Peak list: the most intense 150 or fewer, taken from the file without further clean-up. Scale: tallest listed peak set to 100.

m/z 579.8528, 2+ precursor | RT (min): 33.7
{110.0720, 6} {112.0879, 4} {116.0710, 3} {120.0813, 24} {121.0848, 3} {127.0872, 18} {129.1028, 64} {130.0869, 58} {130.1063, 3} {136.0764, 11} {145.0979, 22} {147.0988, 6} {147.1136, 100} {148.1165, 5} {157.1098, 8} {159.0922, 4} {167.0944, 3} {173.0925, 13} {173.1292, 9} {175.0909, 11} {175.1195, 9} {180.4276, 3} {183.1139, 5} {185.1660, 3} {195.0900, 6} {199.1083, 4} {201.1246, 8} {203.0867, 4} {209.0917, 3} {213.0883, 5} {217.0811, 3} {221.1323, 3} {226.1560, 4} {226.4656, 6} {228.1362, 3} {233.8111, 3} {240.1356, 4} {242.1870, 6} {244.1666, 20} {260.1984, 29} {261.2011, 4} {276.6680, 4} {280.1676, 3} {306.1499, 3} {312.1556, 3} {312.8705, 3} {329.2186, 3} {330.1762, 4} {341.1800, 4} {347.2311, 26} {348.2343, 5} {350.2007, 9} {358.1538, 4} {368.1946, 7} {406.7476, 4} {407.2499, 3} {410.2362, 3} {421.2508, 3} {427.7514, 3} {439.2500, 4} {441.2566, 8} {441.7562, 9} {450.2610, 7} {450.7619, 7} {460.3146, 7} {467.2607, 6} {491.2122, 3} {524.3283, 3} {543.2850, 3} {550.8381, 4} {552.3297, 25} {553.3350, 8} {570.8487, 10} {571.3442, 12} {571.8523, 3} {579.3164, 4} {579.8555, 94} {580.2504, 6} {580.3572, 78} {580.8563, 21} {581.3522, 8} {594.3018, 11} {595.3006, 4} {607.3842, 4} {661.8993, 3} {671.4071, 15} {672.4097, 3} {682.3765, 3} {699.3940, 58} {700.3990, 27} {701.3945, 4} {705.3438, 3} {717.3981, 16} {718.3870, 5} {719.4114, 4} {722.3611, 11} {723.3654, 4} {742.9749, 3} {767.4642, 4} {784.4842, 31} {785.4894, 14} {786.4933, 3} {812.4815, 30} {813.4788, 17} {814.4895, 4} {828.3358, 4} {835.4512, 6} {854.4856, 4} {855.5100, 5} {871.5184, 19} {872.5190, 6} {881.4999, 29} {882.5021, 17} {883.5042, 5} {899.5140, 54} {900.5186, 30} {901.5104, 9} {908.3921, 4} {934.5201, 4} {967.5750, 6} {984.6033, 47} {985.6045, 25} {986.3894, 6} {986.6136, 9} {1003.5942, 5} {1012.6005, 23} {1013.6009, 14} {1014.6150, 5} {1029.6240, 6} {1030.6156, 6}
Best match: RPQGLFISLK (prob. 0.98)
Elemental formula: C54H91N15O13 | Calculated mass: 1157.6921 Da | Precursor error: -0.9 ppm | Cleavages seen: 5 of 9 | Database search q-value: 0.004 | Neutral mass: 1157.691 Da | Stretches of unproven order: R1-L5
Ion assignments:
| m/z | ion |
|---|---|
| 147.1136 | y1 |
| 579.8555 | precursor++ |
| 580.3572 | precursor++ iso1 |
| 129.1028 | y1-H2O |
| 130.0869 | y1-NH3 |
| 699.3940 | b6 |
| 899.5140 | b8 |
| 984.6033 | a9 |
| 784.4842 | a7 |
| 900.5186 | b8 iso1 |
| 812.4815 | b7 |
| 881.4999 | b8-H2O |
| 260.1984 | y2 |
| 700.3990 | b6 iso1 |
| 347.2311 | y3 |
| 985.6045 | a9 iso1 |
| 552.3297 | b5 |
| 120.0813 | imm. F |
| 1012.6005 | b9 |
| 580.8563 | precursor++ iso2 |
| 871.5184 | a8 |
| 882.5021 | b8-H2O iso1 |
| 813.4788 | b7 iso1 |
| 671.4071 | a6 |
| 785.4894 | a7 iso1 |
| 1013.6009 | b9 iso1 |
| 571.3442 | precursor-NH3++ |
| 570.8487 | precursor-H2O++ |
| 441.7562 | b8-H2O++ iso1 |
| 986.6136 | a9 iso2 |
| 173.1292 | internal IS-CO |
| 350.2007 | b6++ |
| 441.2566 | b8-H2O++ |
| 553.3350 | b5 iso1 |
| 201.1246 | internal IS |
| 450.2610 | b8++ |
| 450.7619 | b8++ iso1 |
| 460.3146 | y4 |
| 242.1870 | y2-H2O |
| 872.5190 | a8 iso1 |
| 348.2343 | y3 iso1 |
| 148.1165 | y1 iso1 |
| 183.1139 | internal IS-H2O |
| 883.5042 | b8-H2O iso2 |
| 276.6680 | b5++ |
| 261.2011 | y2 iso1 |
| 406.7476 | b7++ |
| 814.4895 | b7 iso2 |
| 112.0879 | imm. R-NH3 |
| 607.3842 | y5 |
| 672.4097 | a6 iso1 |
| 121.0848 | imm. F iso1 |
| 786.4933 | a7 iso2 |
| 682.3765 | b6-NH3 |
| 329.2186 | y3-H2O |
| 130.1063 | y1-H2O iso1 |
| 407.2499 | b7++ iso1 |

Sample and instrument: enzyme=trypsin. The experiment used HCD for fragmentation.